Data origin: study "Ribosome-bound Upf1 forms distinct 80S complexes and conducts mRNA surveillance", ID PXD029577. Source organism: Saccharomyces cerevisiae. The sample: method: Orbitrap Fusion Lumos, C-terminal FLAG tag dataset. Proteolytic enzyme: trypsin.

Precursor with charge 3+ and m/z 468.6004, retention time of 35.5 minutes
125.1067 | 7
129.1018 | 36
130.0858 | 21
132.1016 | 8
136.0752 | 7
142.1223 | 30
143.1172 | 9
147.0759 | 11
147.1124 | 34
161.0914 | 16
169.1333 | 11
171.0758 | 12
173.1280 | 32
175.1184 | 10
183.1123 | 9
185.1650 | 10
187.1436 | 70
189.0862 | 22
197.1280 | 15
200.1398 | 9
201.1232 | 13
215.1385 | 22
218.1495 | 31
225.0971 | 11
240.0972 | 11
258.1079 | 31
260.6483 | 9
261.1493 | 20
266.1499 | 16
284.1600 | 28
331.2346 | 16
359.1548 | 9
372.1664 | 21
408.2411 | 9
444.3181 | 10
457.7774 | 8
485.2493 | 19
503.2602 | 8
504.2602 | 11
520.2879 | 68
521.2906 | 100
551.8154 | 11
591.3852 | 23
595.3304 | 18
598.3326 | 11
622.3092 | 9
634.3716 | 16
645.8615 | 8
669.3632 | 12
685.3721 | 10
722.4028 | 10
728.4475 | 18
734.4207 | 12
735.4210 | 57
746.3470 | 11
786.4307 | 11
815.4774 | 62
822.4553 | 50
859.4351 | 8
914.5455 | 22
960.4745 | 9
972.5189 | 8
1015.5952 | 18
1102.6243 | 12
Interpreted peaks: {"y1-H2O": 129.1018, "y1-NH3": 130.0858, "y1": 147.1124, "a2": 187.1436, "b2-H2O": 197.1280, "y2-H2O": 200.1398, "y2-NH3": 201.1232, "b2": 215.1385, "y2": 218.1495, "b3-H2O": 284.1600, "y3": 331.2346, "int(SHF)": 372.1664, "y7^2": 408.2411, "y4": 444.3181, "y8^2": 457.7774, "int(SHFI)": 485.2493, "y10^2": 551.8154, "y5": 591.3852, "y11^2": 595.3304, "y12^2": 645.8615, "y6": 728.4475, "y7": 815.4774, "y8": 914.5455, "b9": 960.4745, "y9": 1015.5952, "y10": 1102.6243}
Ranked matches: {"ITSSTVSHFILAK": "very high, 99%"}
Explained intensity: 44%; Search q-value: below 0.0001; Source protein: Ubiquitin fusion degradation protein 4 (UFD4, P33202); Position in protein: 773-785; Protein's organism: Saccharomyces cerevisiae; Observed mass: 1402.779 Da; Residues the ladder does not order: none